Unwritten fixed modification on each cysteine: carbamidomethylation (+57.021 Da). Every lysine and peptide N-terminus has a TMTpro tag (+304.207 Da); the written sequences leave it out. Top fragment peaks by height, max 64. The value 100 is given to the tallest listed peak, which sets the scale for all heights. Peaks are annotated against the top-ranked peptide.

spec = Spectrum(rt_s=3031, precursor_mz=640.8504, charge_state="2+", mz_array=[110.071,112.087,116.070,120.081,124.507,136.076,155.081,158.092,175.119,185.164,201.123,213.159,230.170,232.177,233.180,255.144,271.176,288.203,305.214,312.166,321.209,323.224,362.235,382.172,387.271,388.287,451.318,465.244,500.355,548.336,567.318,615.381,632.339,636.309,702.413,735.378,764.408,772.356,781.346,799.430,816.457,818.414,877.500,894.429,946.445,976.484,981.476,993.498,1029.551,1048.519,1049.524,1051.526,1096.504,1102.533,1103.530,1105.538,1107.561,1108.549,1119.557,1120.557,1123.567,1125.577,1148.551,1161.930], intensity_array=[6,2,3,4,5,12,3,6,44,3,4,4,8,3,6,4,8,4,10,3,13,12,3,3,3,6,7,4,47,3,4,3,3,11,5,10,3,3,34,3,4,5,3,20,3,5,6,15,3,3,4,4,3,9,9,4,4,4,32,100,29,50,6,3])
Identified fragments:
175.119 → y1
288.203 → y2
387.271 → y3
500.355 → y4
615.381 → y5
702.413 → y6
816.457 → y7
465.244 → b1
781.346 → b4
894.429 → b5
993.498 → b6
158.092 → y1-NH3
271.176 → y2-NH3
799.430 → y7-NH3
632.339 → p-NH3^2
112.087 → immonium R-NH3
305.214 → cleaved tag
Sequence: CNSDLVIR
Estimated confidence: 75%
Not ruled out: CNSDIVIR - 25%

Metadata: Species of origin: Homo sapiens. Digestion enzyme: trypsin. Note that the data were acquired on Orbitrap Exploris 480 with HCD fragmentation.